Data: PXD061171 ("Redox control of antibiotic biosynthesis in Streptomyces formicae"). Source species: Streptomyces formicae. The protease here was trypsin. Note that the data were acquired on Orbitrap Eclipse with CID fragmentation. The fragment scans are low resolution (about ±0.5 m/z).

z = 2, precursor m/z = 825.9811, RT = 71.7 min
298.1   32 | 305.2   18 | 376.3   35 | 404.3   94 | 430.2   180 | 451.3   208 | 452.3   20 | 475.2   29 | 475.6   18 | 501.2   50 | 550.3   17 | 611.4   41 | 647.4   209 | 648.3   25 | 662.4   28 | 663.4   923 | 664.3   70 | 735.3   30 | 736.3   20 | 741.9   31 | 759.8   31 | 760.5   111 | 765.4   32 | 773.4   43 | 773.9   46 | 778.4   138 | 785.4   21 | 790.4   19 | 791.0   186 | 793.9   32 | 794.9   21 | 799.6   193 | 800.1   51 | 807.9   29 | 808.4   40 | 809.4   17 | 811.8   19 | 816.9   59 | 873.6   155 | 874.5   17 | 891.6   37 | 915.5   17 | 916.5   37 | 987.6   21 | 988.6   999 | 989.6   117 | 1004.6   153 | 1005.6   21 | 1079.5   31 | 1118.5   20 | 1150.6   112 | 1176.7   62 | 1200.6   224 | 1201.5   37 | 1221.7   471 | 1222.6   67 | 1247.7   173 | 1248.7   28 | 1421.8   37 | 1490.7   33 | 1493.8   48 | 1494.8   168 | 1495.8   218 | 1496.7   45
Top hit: [+304.2071]-VAGDLIDPDK[+304.2071]
Conf.: tentative
Alternatives: [+304.2071]-VAGDIIDPDK[+304.2071] - tentative
I/L variants: identical fragment masses.
Fragment matches for the first candidate: 376.3 a1 | 404.3 b1 | 451.3 y1 | 452.3 y1 13C | 475.2 b2 | 647.4 b4 | 648.3 b4 13C | 663.4 y3 | 664.3 y3 13C | 760.5 b5 | 778.4 y4 | 816.9 prec-H2O++ | 873.6 b6 | 891.6 y5 | 987.6 y6-NH3 | 988.6 b7 | 989.6 b7 13C | 1004.6 y6 | 1005.6 y6 13C | 1176.7 y8 | 1200.6 b9 | 1201.5 b9 13C | 1247.7 y9 | 1248.7 y9 13C